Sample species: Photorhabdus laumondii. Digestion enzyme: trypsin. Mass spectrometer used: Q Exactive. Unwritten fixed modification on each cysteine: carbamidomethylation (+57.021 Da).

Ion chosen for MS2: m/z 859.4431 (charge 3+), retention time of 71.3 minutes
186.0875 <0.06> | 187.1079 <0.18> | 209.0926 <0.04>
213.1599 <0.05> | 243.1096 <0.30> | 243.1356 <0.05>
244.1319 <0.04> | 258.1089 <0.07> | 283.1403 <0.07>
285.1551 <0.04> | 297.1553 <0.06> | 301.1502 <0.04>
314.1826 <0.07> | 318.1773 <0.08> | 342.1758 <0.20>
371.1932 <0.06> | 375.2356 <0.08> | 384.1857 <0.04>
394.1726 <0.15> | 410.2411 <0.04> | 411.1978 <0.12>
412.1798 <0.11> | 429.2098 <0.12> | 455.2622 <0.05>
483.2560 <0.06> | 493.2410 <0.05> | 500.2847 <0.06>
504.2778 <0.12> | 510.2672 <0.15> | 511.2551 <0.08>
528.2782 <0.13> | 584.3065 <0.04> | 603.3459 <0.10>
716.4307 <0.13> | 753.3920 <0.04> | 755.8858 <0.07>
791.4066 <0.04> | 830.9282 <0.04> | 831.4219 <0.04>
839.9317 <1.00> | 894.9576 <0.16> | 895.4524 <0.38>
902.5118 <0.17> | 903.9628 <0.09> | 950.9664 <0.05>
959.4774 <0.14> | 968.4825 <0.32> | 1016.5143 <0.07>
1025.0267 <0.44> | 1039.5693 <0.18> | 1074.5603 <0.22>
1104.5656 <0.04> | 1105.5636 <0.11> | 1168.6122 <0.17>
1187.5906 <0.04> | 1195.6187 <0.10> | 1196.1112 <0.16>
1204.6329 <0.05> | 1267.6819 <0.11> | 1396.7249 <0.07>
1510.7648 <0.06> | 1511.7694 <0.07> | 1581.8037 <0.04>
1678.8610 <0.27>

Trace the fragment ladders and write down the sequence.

The precursor appears at m/z 859.4431 with charge 3+; its neutral mass is 2575.307 Da.

y series read C-terminus first; origin at water plus a proton (19.018):
y? 375.2356: +356.2178 = a stretch of undetermined residues
y? 504.2778: +129.0422 = E
y? 603.3459: +99.0681 = V
y? 716.4307: +113.0848 = L/I
y? 902.5118: +186.0811 = W
y? 1039.5693: +137.0575 = H
y? 1168.6122: +129.0429 = E
y? 1267.6819: +99.0697 = V
y? 1396.7249: +129.0430 = E
y? 1510.7648: +114.0399 = N
y? 1581.8037: +71.0389 = A
y? 1678.8610: +97.0573 = P
From the last y ion up to MH+: 897.45 = a stretch of undetermined residues

The b ladder begins at 1.007 (a proton) and is read from the N-terminus:
b2 187.1079: +186.1006 = a gap, perhaps S + V
b3 244.1319: +57.0240 = G
b4 301.1502: +57.0183 = G
b5 429.2098: +128.0596 = Q
b6 528.2782: +99.0684 = V

Between the cleavages of b 528.2782 and y 1678.8610, by the precursor mass: 370.18 = a stretch of undetermined residues

These singly charged ions give only part of the sequence: [gap 186.1006]GGQV[gap 370.18]PANEVEHWLVE[gap 356.2178]. Leu and Ile weigh the same, so both are written L.

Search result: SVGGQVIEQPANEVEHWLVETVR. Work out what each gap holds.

186.1006 = SV (calculated 186.100)
370.18 = IEQ (calculated 370.185)
356.2178 = TVR (calculated 356.217)
Calculated mass 2575.303 Da; observed 2575.307 Da.

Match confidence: 99%
Fragment ions: y14^2 at 839.9317, y17^2 at 1025.0267, y15-17^2 at 895.4524, y16^2 at 968.4825, int. GGQ at 243.1096, y14 at 1678.8610, y18^2 at 1074.5603, int. VGGQ at 342.1758, y8 at 1039.5693, b2 at 187.1079, y9 at 1168.6122, y7 at 902.5118, y21^2 iso1 at 1196.1112, y15-18^2 at 894.9576, b6-18 at 510.2672, y16-18^2 at 959.4774, y6 at 716.4307, b6 at 528.2782, b5-18 at 411.1978, y4 at 504.2778, b5 at 429.2098, y10 at 1267.6819, b5-17 at 412.1798, y21^2 at 1195.6187, y5 at 603.3459, y15^2 at 903.9628, b6-17 at 511.2551, y3 at 375.2356, b4-18 at 283.1403, y12^2 at 755.8858, y17-17^2 at 1016.5143, y12 iso1 at 1511.7694, y11 at 1396.7249, int. EQ at 258.1089, int. GQ at 186.0875, a6 at 500.2847, y12 at 1510.7648, int. IEQ at 371.1932, int. QPA at 297.1553, int. VI at 213.1599, int. IE at 243.1356, y14-17^2 at 831.4219, y13 at 1581.8037, y13^2 at 791.4066, b3 at 244.1319, y14-18^2 at 830.9282, int. GQV at 285.1551, b4 at 301.1502